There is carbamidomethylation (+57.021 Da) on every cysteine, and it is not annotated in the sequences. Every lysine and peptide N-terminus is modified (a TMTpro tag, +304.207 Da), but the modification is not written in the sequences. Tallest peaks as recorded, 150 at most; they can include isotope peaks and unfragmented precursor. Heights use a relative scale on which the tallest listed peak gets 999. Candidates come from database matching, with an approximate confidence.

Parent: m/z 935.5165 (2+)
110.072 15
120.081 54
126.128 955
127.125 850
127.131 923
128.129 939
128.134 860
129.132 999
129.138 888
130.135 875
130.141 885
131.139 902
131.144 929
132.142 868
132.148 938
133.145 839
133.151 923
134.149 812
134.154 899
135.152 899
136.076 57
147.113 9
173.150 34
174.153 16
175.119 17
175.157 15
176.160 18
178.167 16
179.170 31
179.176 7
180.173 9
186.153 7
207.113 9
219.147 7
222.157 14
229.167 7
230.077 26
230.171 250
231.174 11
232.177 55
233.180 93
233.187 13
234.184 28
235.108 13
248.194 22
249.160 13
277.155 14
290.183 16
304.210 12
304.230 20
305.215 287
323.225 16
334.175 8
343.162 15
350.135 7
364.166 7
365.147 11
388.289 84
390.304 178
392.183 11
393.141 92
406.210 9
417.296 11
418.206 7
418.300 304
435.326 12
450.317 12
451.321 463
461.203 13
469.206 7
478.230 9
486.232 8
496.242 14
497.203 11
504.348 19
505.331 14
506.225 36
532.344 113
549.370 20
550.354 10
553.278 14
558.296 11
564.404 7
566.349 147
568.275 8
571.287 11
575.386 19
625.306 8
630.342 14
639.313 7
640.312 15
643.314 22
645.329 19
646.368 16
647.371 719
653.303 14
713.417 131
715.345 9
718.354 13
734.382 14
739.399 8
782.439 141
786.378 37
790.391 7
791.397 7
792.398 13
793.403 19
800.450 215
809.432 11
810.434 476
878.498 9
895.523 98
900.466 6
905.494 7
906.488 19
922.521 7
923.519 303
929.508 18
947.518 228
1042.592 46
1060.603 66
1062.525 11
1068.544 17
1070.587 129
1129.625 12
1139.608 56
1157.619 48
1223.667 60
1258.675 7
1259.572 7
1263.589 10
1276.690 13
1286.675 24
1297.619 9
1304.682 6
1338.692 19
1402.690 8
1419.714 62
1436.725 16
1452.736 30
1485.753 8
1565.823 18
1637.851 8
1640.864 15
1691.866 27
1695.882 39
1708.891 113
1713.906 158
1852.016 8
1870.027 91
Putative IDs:
#1 LNDYIFSFDK (prob. 0.99)
Elemental formula: C76[13C]14H134N14[15N]4O24; Monoisotopic mass: 1869.0169 Da; Explained intensity: 92%; Measured neutral mass: 1869.018 Da
Labelled peaks:
129.132	reporter ion
126.128	reporter ion
128.129	reporter ion
132.148	reporter ion
131.144	reporter ion
127.131	reporter ion
133.151	reporter ion
131.139	reporter ion
135.152	reporter ion
134.154	reporter ion
129.138	reporter ion
130.141	reporter ion
130.135	reporter ion
132.142	reporter ion
128.134	reporter ion
127.125	reporter ion
133.145	reporter ion
134.149	reporter ion
647.371	b3
810.434	b4
451.321	y1
418.300	b1
923.519	b5
305.215	cleaved tag
947.518	y5
800.450	y4
390.304	a1
566.349	y2
782.439	y4-H2O
713.417	y3
1070.587	b6
532.344	b2
895.523	a5
393.141	internal-NDY
1870.027	p
1060.603	y6
1419.714	b9
1223.667	y7
136.076	immonium Y
1139.608	b7-H2O
120.081	immonium F
1157.619	b7
1042.592	y6-H2O
506.225	internal-NDYI
1452.736	y9
230.077	internal-ND
1286.675	b8-H2O
1338.692	y8
906.488	b5-NH3
793.403	b4-NH3
504.348	a2
929.508	y5-H2O
277.155	internal-YI
630.342	b3-NH3
249.160	internal-YI-CO
235.108	internal-FS
718.354	y9-NH3(2+)
1276.690	a8
1129.625	a7
497.203	internal-FSFD
392.183	internal-DYI
207.113	internal-FS-CO
1402.690	b9-NH3
350.135	internal-SFD
1304.682	b8

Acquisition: Sample species: Homo sapiens. The protein sample was treated with trypsin for digestion. Recorded on Q Exactive HF-X. Fragments with a clear isotope pattern were recalculated as singly charged ions.